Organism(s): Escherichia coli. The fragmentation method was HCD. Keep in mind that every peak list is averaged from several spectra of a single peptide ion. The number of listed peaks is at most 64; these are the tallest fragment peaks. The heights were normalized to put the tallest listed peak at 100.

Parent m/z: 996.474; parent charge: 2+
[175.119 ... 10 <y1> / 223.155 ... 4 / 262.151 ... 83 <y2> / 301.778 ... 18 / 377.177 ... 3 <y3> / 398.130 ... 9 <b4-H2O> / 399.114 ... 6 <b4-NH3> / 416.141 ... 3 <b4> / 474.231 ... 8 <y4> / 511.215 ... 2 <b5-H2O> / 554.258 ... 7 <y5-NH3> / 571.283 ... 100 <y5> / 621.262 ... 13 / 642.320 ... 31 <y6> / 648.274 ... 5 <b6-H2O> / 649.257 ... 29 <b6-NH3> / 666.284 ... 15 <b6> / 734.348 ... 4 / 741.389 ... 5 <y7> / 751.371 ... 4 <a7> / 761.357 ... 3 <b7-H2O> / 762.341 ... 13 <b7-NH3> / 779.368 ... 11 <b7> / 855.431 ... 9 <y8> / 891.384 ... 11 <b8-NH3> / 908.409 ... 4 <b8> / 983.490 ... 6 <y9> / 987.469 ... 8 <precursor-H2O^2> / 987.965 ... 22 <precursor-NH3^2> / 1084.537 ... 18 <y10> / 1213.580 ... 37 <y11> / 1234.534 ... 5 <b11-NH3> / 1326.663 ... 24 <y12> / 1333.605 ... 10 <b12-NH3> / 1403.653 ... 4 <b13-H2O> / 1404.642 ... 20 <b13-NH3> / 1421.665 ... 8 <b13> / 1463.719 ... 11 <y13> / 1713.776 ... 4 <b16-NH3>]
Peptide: QGDDLHIETQNVAPPDSR
Match probability: 99%
Monoisotopic mass: 1990.9344 Da
Explained intensity: 93%
Cleavages seen: 14 of 17
Protein match: Zinc chaperone YeiR (yeiR, P33030)
Protein positions: 284-301
Organism: Escherichia coli
Stretches of unproven order: Q1-D4